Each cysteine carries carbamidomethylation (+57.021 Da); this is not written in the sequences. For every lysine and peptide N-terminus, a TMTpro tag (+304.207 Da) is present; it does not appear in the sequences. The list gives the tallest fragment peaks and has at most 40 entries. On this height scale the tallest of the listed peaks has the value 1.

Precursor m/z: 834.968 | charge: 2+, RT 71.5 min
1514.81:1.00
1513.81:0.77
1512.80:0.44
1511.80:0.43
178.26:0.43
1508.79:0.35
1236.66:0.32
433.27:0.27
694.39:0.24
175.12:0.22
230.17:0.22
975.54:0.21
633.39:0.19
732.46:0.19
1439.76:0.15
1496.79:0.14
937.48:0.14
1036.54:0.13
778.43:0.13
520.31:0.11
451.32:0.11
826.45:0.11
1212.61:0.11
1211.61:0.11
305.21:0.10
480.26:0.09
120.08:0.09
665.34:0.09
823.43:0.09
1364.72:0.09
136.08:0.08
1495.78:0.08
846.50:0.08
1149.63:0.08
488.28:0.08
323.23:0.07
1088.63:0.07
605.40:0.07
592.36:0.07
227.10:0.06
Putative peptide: QSLVNELTFSAR, probability 0.99
Molecular formula: C67[13C]7H122N18[15N]2O23; Explained intensity: 36%; Bonds covered: 9 of 11; From protein: Delta(3,5)-Delta(2,4)-dienoyl-CoA isomerase, mitochondrial (Ech1, O35459); Location: 218-229; Measured neutral mass: 1667.921 Da; Residues whose order the peaks leave open: F9-A11
Assignments: 120.08 imm F, 175.12 y1, 305.21 intact tag, 433.27 b1, 480.26 y4, 520.31 b2, 605.40 a3, 633.39 b3, 694.39 y6, 732.46 b4, 823.43 y7, 826.45 p-NH3^2, 846.50 b5, 937.48 y8, 975.54 b6, 1036.54 y9, 1088.63 b7, 1149.63 y10, 1236.66 y11

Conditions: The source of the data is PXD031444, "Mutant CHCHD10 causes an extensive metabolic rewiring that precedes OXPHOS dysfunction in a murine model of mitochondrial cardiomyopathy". Sample organism: Mus musculus. Sample conditions: material: heart. Digestion enzyme: trypsin. Which instrument and fragmentation? Orbitrap Fusion Lumos and HCD.